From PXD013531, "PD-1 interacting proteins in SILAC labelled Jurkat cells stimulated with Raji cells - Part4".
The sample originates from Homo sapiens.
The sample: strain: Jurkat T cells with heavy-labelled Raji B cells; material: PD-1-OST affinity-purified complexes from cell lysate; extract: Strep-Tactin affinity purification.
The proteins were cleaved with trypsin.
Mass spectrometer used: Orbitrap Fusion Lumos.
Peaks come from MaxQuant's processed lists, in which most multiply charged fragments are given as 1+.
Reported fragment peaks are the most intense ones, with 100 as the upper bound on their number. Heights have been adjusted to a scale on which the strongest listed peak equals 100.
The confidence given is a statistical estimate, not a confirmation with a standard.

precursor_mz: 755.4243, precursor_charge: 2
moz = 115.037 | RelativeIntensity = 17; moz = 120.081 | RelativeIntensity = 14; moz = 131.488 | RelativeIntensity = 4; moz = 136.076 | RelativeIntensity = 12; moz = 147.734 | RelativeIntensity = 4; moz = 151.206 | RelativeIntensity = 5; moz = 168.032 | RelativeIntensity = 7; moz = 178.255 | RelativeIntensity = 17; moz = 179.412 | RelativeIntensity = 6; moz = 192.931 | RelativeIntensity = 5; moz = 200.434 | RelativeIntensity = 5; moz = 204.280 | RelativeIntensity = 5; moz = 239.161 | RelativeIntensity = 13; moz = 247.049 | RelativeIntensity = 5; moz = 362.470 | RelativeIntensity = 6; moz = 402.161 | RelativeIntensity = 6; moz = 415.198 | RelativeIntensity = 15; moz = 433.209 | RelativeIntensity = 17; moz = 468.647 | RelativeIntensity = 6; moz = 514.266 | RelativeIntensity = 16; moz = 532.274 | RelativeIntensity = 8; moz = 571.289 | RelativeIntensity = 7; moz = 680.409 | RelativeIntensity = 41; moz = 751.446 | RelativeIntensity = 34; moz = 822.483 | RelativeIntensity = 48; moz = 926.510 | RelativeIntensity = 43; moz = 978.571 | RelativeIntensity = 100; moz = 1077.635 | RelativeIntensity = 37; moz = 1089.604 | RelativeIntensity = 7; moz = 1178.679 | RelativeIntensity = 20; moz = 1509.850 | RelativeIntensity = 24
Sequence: SPFTVGVAAPLDLSK[Label:13C(6)15N(2)]
Confidence: 0.90
Mods: a heavy SILAC label on K15; Calculated mass: 1508.8330 Da; Error: +0.7 ppm; Matched intensity: 69%; Species: Homo sapiens; Precursor neutral mass: 1508.834 Da; Order not shown by the fragments: S1-F3, G6-V7, P10-K15
Peak identities: y6 = 680.409 | y7 = 751.446 | y8 = 822.483 | y10 = 978.571 | y11 = 1077.635 | y12 = 1178.679 | b4 = 433.209 | b5 = 532.274 | b4-H2O = 415.198 | b5-H2O = 514.266 | b6-H2O = 571.289 | precursor = 1509.850 | immonium F = 120.081